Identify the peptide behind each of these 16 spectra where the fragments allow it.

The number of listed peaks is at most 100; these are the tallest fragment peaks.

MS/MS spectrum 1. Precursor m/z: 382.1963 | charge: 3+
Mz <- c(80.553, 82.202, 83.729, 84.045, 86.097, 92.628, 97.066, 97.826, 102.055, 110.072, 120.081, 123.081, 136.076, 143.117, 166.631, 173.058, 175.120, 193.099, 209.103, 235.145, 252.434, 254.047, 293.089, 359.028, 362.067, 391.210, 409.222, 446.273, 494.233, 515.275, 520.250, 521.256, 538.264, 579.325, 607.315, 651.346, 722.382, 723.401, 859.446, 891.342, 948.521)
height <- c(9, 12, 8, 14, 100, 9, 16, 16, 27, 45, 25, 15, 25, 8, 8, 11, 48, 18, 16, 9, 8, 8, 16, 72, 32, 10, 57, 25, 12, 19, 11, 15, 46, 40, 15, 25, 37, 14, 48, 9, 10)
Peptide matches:
1. N(deam)GIHALESFR - 0.98
Modified residues: deamidation on N1
Intensity explained: 63%
Matched peaks:
86.097 L/I immonium
409.222 y3
859.446 y7
175.120 y1
538.264 y4
110.072 H immonium
579.325 a6
722.382 y6
102.055 E immonium
120.081 F immonium
651.346 y5
515.275 y9 2+
209.103 int(HA)
607.315 b6
84.045 E-H2O immonium
494.233 b5
173.058 b2
520.250 y4-H2O
391.210 y3-H2O

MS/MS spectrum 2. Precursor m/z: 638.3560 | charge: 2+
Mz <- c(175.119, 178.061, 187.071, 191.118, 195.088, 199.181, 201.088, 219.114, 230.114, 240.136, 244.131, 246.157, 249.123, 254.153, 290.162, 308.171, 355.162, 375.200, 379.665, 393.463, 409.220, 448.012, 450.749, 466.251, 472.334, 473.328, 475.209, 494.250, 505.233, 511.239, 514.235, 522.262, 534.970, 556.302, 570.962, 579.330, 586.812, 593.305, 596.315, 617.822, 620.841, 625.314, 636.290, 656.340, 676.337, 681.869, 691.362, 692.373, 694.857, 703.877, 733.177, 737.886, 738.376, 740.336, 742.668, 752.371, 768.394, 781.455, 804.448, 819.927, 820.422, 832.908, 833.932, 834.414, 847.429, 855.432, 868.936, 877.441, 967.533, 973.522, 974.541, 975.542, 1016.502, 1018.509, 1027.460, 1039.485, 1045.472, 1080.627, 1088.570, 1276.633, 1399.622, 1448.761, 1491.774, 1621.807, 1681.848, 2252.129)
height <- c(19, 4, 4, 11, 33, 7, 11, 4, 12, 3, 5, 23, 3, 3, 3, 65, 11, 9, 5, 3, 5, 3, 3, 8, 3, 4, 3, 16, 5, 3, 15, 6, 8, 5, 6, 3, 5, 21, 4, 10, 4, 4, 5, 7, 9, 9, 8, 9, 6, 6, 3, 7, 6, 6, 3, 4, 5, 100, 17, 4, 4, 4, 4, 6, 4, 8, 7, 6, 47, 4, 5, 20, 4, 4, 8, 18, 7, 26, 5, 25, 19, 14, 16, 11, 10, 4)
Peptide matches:
1. GHLWPILPDAR selected as M+1 - 0.99
Modified residues: none
Intensity explained: 38%
Matched peaks:
781.455 y7
308.171 b3
967.533 y8
195.088 b2
1080.627 y9
246.157 y2
175.119 y1
494.250 b4
290.162 b3-H2O

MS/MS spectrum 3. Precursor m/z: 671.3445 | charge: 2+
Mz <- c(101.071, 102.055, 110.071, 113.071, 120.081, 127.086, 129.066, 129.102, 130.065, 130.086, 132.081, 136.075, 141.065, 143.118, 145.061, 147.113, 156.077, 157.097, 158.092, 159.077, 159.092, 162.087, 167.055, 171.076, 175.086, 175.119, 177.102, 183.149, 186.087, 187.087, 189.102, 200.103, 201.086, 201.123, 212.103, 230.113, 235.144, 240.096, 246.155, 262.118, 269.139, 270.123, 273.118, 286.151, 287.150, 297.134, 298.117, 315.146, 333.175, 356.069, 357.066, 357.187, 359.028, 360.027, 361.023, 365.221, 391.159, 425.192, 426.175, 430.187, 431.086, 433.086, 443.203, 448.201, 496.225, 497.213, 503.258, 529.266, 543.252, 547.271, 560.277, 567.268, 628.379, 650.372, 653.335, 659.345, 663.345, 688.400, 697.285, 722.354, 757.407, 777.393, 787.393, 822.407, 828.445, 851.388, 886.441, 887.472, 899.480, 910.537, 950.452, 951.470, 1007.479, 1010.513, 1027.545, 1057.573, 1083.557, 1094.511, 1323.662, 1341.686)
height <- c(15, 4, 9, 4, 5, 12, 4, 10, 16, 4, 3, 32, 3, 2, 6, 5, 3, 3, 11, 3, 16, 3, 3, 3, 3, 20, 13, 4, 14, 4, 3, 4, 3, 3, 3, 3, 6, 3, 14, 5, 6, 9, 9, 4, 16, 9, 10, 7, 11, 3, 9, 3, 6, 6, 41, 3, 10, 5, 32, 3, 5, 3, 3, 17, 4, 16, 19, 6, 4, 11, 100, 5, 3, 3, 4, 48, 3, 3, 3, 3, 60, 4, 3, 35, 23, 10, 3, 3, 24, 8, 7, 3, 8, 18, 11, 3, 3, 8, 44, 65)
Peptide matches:
1. QWQAAPIVN(deam)GEK - 0.99
Modified residues: deamidation on N9
Intensity explained: 32%
Matched peaks:
757.407 y7
426.175 b3-NH3
899.480 y9
828.445 y8
1010.513 y10-NH3
448.201 y4
287.150 a2
497.213 b4-NH3
159.092 W immonium
101.071 a1
1027.545 y10
547.271 y5
333.175 y3
129.102 y1-H2O
298.117 b2-NH3
297.134 b2-H2O
315.146 b2
529.266 y5-H2O
147.113 y1
567.268 b5-H2O
425.192 b3-H2O
777.393 b7-H2O
102.055 E immonium
130.086 y1-NH3
496.225 b4-H2O
443.203 b3
430.187 y4-H2O

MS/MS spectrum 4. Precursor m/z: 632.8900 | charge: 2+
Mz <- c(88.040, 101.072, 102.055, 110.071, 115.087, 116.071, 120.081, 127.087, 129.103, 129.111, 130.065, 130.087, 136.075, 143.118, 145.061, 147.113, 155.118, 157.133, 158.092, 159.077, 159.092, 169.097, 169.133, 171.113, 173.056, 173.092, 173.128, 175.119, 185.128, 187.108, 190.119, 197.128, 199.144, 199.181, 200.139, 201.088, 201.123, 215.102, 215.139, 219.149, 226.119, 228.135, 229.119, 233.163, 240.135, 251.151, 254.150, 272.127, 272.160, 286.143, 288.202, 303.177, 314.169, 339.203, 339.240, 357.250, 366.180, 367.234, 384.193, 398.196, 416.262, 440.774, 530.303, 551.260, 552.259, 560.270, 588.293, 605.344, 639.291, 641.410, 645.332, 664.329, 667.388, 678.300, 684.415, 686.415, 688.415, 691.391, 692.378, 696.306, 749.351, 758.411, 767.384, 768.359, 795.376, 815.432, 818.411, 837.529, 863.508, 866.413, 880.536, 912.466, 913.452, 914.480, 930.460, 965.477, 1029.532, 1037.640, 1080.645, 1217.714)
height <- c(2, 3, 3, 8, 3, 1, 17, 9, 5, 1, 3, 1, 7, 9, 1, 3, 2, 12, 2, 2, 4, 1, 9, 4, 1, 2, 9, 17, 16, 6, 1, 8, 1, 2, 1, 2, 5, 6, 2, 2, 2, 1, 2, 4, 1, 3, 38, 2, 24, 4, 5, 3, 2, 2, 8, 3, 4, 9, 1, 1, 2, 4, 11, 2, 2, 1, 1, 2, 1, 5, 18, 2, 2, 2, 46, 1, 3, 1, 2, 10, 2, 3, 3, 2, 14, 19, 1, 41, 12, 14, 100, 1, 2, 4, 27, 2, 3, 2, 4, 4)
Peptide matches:
1. ALSIPVPQIK(carb)R - 0.90
Modified residues: carbamylation on K10
Intensity explained: 47%
Matched peaks:
880.536 y7
684.415 y5
254.150 b3-H2O
272.160 b3
175.119 y1
185.128 b2
863.508 y7-NH3
157.133 a2
367.234 b4-H2O
169.133 int(PV-CO)
173.128 int(LS-CO)
197.128 int(PV)
201.123 int(LS)
1080.645 y9
440.774 y7 2+
101.072 Q immonium
158.092 y1-NH3
667.388 y5-NH3
339.203 int(PQI)
226.119 int(PQ)

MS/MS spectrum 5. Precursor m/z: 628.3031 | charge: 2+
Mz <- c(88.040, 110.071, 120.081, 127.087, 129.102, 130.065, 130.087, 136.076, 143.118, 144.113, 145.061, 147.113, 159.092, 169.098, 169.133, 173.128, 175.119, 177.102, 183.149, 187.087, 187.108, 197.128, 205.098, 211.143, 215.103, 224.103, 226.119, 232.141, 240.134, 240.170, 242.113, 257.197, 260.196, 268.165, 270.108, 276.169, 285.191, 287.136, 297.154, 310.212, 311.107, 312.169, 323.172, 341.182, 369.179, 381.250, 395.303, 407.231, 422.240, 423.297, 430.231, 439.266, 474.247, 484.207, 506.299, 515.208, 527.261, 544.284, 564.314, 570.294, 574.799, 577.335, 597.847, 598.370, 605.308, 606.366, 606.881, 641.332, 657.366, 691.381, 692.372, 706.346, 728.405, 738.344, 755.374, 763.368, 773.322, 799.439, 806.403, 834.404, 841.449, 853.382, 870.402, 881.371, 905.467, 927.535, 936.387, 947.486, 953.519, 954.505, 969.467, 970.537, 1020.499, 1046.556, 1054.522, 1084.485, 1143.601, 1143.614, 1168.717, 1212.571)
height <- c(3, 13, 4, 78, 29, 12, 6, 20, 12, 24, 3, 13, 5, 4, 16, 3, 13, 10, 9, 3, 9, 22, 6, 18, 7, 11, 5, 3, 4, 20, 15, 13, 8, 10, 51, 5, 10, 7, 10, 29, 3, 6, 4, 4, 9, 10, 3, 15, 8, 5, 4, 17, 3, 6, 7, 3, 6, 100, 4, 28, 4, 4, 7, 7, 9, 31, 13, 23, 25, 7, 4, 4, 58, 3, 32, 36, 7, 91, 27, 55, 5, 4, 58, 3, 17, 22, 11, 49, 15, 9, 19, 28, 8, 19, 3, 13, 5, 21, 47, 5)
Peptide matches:
1. K(carb)DVDNAYM(ox)IK - 0.90
Modified residues: carbamylation on K1 and oxidation on M8
Intensity explained: 28%
Matched peaks:
870.402 y7
270.108 b2-NH3
755.374 y6
129.102 y1-H2O
570.294 y4
806.403 y7-CH4SO
144.113 a1
641.332 y5
136.076 Y immonium
969.467 y8
905.467 y8-CH4SO
407.231 y3
1084.485 y9
147.113 y1
369.179 b3-NH3
260.196 y2
1020.499 y9-CH4SO
691.381 y6-CH4SO
287.136 b2
506.299 y4-CH4SO
130.087 y1-NH3
484.207 b4-NH3
853.382 y7-NH3
577.335 y5-CH4SO
88.040 D immonium
738.344 y6-NH3

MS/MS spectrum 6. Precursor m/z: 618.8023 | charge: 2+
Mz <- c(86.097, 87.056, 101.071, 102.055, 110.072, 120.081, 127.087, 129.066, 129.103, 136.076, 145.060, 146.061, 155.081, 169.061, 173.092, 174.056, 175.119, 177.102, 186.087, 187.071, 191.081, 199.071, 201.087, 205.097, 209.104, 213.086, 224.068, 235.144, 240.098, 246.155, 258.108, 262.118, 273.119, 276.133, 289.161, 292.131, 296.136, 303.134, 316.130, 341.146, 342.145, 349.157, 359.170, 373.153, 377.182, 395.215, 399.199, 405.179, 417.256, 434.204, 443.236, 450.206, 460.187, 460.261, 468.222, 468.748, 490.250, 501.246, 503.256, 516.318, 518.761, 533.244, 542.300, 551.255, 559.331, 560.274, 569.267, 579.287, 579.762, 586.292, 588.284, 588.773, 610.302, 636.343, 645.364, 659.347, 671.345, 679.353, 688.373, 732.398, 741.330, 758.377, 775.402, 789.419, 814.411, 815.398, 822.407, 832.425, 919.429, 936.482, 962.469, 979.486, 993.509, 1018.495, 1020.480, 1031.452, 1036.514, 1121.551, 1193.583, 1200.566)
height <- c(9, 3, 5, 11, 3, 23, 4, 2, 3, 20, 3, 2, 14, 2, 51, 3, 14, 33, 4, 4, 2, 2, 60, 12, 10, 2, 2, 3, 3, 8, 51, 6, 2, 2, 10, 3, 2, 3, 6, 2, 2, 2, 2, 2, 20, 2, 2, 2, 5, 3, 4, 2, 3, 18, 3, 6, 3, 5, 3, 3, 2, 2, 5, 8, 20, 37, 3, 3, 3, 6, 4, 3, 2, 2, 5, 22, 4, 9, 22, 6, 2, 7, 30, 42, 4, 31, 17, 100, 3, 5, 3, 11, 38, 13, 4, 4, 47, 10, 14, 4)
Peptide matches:
1. AEGFGSEVK(carb)NR - 0.90
Modified residues: carbamylation on K9
Intensity explained: 60%
Matched peaks:
832.425 y7
201.087 b2
173.092 a2
258.108 b3
1036.514 y9
177.102 int(GF-CO)
815.398 y7-NH3
775.402 y6
120.081 F immonium
688.373 y5
377.182 a4
559.331 y4
460.261 y3
175.119 y1
1018.495 y9-H2O
205.097 int(GF)
979.486 y8
102.055 E immonium
289.161 y2
758.377 y6-NH3
262.118 int(GFG)
542.300 y4-NH3
814.411 y7-H2O
187.071 int(EG)
443.236 y3-NH3
671.345 y5-NH3
490.250 y8 2+
962.469 y8-NH3
240.098 b3-H2O
292.131 int(FGS)
145.060 int(GS)
87.056 N immonium
405.179 b4
518.761 y9 2+
169.061 int(EG-H2O)

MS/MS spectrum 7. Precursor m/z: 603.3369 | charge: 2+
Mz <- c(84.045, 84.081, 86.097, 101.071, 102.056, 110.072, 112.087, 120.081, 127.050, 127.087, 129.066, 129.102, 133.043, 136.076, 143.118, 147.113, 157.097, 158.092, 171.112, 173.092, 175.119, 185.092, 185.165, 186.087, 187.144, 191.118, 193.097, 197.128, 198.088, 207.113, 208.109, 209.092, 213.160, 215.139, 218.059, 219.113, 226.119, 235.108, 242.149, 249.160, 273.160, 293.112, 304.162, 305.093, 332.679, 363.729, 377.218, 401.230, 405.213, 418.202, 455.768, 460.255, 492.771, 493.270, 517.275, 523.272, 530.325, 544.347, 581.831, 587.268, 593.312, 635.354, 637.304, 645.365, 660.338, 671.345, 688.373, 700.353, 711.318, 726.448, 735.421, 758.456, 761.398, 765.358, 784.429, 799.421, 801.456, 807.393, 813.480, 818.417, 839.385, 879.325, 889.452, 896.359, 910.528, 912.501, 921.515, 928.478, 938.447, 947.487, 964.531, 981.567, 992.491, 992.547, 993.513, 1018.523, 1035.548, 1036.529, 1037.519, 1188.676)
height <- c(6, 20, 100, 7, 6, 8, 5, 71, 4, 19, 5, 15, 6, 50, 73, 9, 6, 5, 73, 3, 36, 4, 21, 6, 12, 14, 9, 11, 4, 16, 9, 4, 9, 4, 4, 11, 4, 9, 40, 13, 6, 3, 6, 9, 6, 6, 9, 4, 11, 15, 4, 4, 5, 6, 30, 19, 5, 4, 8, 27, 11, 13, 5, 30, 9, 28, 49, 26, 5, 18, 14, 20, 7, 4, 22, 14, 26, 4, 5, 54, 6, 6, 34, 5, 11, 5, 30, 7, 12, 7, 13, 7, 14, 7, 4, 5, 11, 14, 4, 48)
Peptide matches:
1. GLAYIK(carb)VNER - 0.90
Modified residues: carbamylation on K6
Intensity explained: 41%
Matched peaks:
86.097 L/I immonium
171.112 b2
143.118 a2
136.076 Y immonium
688.373 y5
242.149 b3
175.119 y1
517.275 y4
671.345 y5-NH3
801.456 y6
784.429 y6-NH3
418.202 y3
964.531 y7
1035.548 y8
405.213 b4
377.218 a4
947.487 y7-NH3
304.162 y2
102.056 E immonium
84.045 E-H2O immonium
158.092 y1-NH3
1018.523 y8-NH3
112.087 R-NH3 immonium
401.230 y6 2+

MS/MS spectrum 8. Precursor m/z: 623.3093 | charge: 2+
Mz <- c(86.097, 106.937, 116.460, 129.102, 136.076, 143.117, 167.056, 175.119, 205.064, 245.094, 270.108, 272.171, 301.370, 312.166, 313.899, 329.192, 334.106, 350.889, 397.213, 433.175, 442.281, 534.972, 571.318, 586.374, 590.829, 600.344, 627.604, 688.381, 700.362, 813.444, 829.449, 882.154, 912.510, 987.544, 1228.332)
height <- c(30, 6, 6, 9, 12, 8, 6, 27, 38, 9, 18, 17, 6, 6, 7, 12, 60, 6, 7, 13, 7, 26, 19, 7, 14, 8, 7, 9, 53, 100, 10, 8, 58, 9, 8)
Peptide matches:
1. M(ox)GEVLEE(cam)IPR - 0.35
Matched peaks:
813.444 y6
334.106 b3
912.510 y7
700.362 y5
205.064 b2
86.097 L/I immonium
175.119 y1
571.318 y4
270.108 b3-CH4SO
272.171 y2
433.175 b4

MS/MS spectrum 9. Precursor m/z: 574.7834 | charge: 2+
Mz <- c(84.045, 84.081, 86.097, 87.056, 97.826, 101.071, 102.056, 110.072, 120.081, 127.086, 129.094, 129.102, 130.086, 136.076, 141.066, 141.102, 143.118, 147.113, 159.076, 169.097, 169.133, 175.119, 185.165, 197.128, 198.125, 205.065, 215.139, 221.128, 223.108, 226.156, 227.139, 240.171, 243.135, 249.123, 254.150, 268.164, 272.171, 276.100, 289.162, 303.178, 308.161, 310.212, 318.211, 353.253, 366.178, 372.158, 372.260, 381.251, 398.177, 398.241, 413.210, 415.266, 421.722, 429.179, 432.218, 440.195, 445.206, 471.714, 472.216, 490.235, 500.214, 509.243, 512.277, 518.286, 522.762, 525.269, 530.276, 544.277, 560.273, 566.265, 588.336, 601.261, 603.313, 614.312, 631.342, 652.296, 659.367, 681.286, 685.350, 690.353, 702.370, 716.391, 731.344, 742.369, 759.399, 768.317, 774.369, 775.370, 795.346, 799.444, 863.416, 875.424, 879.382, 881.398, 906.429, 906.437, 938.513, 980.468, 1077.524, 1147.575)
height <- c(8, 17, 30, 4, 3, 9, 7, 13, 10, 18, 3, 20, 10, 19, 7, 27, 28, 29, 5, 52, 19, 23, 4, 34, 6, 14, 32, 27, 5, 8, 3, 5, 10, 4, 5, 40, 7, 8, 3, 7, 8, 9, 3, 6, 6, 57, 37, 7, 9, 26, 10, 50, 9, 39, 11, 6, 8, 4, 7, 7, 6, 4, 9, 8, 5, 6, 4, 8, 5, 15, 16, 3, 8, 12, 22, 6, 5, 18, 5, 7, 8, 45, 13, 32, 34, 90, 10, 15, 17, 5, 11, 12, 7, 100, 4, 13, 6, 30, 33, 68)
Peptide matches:
1. ELM(ox)GATDPK(carb)K - 0.90
Modified residues: oxidation on M3 and carbamylation on K9
Intensity explained: 32%
Matched peaks:
372.158 b3-H2O
415.266 y3
429.179 b4-H2O
759.399 y7
742.369 y7-NH3
215.139 a2
86.097 L/I immonium
147.113 y1
398.241 y3-NH3
631.342 y5
129.102 y1-H2O
84.081 K-NH3 immonium
566.265 parent-NH3 2+
906.437 y8
614.312 y5-NH3
243.135 b2
130.086 y1-NH3
512.277 y4-H2O
445.206 y8-NH3 2+
702.370 y6
276.100 int(M(ox)GA)
84.045 E-H2O immonium
102.056 a1
500.214 b5-H2O
685.350 y6-NH3
601.261 b6-H2O
318.211 y2

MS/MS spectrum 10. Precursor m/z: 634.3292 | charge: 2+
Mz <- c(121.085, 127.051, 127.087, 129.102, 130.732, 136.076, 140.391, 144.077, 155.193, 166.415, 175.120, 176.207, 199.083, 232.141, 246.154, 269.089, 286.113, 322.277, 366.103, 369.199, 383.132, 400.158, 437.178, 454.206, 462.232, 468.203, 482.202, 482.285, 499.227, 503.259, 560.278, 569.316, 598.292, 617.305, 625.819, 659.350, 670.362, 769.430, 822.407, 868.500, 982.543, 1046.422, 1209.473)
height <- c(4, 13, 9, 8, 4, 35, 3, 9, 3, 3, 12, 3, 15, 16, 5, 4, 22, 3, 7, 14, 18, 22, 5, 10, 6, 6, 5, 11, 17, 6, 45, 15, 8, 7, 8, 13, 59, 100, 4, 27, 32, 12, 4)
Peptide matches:
1. (cam)-NNNVVTSIHGR - 0.65
Matched peaks:
769.430 y7
670.362 y6
982.543 y9
868.500 y8
400.158 b3
286.113 b2
383.132 b3-NH3
499.227 b4
232.141 y2
569.316 y5
369.199 y3
175.120 y1
482.285 y4
144.077 a1
625.819 parent-NH3 2+
598.292 b5
482.202 b4-NH3
269.089 b2-NH3

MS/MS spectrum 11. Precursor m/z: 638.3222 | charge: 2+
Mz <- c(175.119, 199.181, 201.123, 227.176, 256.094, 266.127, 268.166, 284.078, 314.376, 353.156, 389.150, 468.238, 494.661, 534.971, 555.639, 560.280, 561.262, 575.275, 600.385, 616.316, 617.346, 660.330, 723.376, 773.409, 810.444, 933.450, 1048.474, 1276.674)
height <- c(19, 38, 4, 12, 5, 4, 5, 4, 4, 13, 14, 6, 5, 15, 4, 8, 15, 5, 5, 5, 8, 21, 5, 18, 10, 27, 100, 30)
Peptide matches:
1. LLDC(cam)LVQEER selected as M+1 - 0.90
Modified residues: carbamidomethylation on C4
Intensity explained: 65%
Matched peaks:
1048.474 y8
199.181 a2
933.450 y7
660.330 y5
175.119 y1
773.409 y6
561.262 y4
389.150 int(LDC(cam))
227.176 b2

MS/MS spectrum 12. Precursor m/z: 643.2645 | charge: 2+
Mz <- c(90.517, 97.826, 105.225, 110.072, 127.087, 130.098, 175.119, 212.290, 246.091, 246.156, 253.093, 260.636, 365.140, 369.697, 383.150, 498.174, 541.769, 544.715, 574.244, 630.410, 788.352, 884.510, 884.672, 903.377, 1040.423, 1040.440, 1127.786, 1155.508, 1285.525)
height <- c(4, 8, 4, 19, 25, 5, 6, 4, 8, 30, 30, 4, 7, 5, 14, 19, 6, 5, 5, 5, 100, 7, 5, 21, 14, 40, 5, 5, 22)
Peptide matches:
1. (carb)-AMHDPSQDDAR - 0.80
Matched peaks:
788.352 y7
1040.440 y9
246.156 y2
253.093 int(HD)
1285.525 parent
903.377 y8
110.072 H immonium
498.174 b4
383.150 b3
246.091 b2
365.140 b3-H2O
175.119 y1

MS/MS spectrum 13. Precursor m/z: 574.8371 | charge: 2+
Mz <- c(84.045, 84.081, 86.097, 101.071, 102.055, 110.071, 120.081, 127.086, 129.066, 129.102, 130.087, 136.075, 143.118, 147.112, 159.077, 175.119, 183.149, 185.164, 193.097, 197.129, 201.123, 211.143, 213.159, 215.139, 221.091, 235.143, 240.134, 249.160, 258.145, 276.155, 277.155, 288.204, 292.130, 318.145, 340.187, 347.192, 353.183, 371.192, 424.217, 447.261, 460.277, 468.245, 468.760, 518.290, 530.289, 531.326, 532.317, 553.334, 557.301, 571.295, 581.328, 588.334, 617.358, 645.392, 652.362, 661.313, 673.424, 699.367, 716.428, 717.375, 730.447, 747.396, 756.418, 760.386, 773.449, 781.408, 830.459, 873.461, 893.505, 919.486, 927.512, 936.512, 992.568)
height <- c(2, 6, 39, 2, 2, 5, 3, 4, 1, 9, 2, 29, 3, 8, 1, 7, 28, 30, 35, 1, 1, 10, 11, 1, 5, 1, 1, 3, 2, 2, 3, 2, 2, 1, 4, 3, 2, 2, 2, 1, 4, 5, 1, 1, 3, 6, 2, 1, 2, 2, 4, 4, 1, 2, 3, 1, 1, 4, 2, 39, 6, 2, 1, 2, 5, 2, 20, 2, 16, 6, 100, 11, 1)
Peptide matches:
1. IVYGALDK(carb)VK - 0.70
Matched peaks:
86.097 L/I immonium
185.164 a2
136.075 Y immonium
936.512 y8
213.159 b2
129.102 y1-H2O
147.112 y1
84.081 K-NH3 immonium
919.486 y8-NH3
773.449 y7
130.087 y1-NH3
716.428 y6
645.392 y5
292.130 int(YGA)
518.290 y9 2+
756.418 y7-NH3
617.358 b6
468.760 y8 2+

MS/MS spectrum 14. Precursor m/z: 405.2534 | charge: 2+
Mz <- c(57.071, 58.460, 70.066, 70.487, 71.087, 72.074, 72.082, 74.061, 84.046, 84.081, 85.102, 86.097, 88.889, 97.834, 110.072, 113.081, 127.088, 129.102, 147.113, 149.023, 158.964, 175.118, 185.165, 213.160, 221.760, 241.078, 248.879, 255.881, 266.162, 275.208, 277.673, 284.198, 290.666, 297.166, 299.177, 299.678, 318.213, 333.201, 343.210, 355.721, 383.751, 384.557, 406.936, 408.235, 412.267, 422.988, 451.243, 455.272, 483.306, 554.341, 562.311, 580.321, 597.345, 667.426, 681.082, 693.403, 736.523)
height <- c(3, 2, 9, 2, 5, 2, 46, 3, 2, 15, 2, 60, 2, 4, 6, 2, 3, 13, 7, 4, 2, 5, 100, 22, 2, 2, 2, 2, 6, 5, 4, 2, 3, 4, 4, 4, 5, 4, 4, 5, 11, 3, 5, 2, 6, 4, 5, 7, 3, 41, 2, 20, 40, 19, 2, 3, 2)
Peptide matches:
1. VIAAHK(carb)K - 0.80
Matched peaks:
185.165 a2
86.097 L/I immonium
72.082 V immonium
597.345 y5
213.160 b2
580.321 y5-NH3
84.081 K-NH3 immonium
129.102 y1-H2O
147.113 y1
455.272 y3
110.072 H immonium
318.213 y2
451.243 int(AAHK(carb))
355.721 y6 2+
299.177 y5 2+
290.666 y5-NH3 2+
693.403 y6-NH3
284.198 b3

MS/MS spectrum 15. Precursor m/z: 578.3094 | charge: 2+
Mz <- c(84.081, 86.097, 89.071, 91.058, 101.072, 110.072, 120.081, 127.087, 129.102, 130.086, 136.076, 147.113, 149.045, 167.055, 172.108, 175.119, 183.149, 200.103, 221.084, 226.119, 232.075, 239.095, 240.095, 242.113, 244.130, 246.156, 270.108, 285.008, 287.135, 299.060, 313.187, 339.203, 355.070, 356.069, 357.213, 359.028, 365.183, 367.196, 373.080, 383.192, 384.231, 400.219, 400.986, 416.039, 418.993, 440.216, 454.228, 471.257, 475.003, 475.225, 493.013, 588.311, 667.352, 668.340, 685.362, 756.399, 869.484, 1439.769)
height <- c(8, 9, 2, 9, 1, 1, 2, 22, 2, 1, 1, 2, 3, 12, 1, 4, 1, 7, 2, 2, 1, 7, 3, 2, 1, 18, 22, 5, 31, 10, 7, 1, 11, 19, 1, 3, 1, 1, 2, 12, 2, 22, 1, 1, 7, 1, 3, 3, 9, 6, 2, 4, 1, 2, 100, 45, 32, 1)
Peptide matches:
1. DK(carb)LAPLGGDAR - 0.85
2. (carb)-DKLAPLGGDAR - 0.05
The fragments leave the site open.
Modified residues: carbamylation on K2
Intensity explained: 64%
Matched peaks (best match):
685.362 y7
756.399 y8
869.484 y9
287.135 b2
270.108 b2-NH3
400.219 b3
246.156 y2
383.192 b3-NH3
86.097 L/I immonium
475.225 y5
175.119 y1
588.311 y6
454.228 b4-NH3
471.257 b4
668.340 y7-NH3
440.216 int(PLGGD)
667.352 y7-H2O
339.203 int(APLG)

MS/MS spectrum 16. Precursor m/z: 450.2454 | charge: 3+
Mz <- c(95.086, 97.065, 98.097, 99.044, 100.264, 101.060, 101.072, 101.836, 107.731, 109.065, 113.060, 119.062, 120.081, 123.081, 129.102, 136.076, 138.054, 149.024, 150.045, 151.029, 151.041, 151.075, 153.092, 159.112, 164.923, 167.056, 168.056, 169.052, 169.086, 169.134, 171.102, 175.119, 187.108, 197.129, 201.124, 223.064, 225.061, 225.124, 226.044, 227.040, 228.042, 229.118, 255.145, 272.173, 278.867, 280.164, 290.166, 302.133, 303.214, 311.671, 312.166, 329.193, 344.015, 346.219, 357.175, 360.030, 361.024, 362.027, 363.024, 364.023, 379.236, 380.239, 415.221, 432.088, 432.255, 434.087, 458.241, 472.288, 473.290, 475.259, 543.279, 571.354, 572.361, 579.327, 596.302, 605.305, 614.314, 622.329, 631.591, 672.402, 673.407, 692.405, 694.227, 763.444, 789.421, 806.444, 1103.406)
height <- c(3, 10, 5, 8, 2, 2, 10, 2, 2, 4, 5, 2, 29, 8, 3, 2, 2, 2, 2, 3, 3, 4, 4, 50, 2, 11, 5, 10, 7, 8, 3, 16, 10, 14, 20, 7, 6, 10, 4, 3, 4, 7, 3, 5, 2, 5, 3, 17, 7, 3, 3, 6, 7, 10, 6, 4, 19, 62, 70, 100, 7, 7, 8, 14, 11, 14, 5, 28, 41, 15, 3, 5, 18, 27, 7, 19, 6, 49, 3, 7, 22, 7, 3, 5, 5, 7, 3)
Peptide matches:
1. SVDLQALFEK(carb)R - 0.90
Modified residues: carbamylation on K10
Intensity explained: 28%
Matched peaks:
159.112 a2
622.329 y4
120.081 F immonium
605.305 y4-NH3
302.133 b3
175.119 y1
475.259 y3
101.072 Q immonium
187.108 b2
346.219 y2
415.221 b4
806.444 y6
596.302 b6-H2O
329.193 y2-NH3
357.175 int(DLQ)
614.314 b6
789.421 y6-NH3
458.241 y3-NH3
543.279 b5
311.671 y4 2+

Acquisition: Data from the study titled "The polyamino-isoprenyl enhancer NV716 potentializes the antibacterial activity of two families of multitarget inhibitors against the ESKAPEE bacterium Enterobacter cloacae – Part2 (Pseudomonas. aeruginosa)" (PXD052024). In terms of species, the sample is from Pseudomonas aeruginosa BWHPSA046. Lysate (1 mg/mL) incubated with CyC32yne 200 µM or DMSO overnight; click reaction with desthiobiotin-PEG3-azide; acetone precipitation; streptavidin enrichment; in-gel trypsin digestion; nanoLC-MS/MS on Q Exactive Plus (HCD). Proteins were proteolysed with trypsin. Instrument of acquisition: Q Exactive Plus. Where isotope peaks gave a fragment's charge, it was converted to its singly charged m/z.